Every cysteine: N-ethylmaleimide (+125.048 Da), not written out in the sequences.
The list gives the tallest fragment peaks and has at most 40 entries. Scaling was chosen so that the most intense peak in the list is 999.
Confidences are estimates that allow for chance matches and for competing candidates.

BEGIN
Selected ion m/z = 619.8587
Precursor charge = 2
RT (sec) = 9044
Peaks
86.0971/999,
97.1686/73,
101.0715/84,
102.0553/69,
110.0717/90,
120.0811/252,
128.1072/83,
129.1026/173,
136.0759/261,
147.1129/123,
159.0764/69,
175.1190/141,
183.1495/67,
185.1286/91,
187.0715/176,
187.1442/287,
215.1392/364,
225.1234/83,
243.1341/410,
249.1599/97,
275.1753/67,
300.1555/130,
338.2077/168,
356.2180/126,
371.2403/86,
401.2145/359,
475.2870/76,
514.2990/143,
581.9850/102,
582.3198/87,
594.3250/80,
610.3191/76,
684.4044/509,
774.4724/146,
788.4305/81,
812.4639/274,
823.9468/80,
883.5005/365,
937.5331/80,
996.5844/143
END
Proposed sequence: ELLAQGLLPQ[Deamidated]R
Estimated confidence: 98%
Modified residues: deamidation on Q10 | Monoisotopic mass: 1237.7030 Da | Explained intensity: 61% | Protein match: Eukaryotic translation initiation factor 3 subunit C (eIF3c, A1ZAX1) | Taxon: Drosophila melanogaster | Precursor neutral mass: 1237.703 Da
Interpreted peaks: 86.10 -> imm. L/I, 101.07 -> imm. Q, 102.06 -> a1, 175.12 -> y1, 185.13 -> int(LA), 215.14 -> a2, 225.12 -> b2-H2O, 243.13 -> b2, 338.21 -> b3-H2O, 356.22 -> b3, 401.21 -> y3, 514.30 -> y4, 594.33 -> b6-H2O, 684.40 -> y6, 812.46 -> y7, 883.50 -> y8, 996.58 -> y9

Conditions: The sample was prepared from Drosophila melanogaster. The sample: strain: S2R+; material: cells; genotype: control knockdown (lacZ dsRNA). Protein digestion was performed with trypsin. Precursors were fragmented using HCD; instrument: Q Exactive Plus.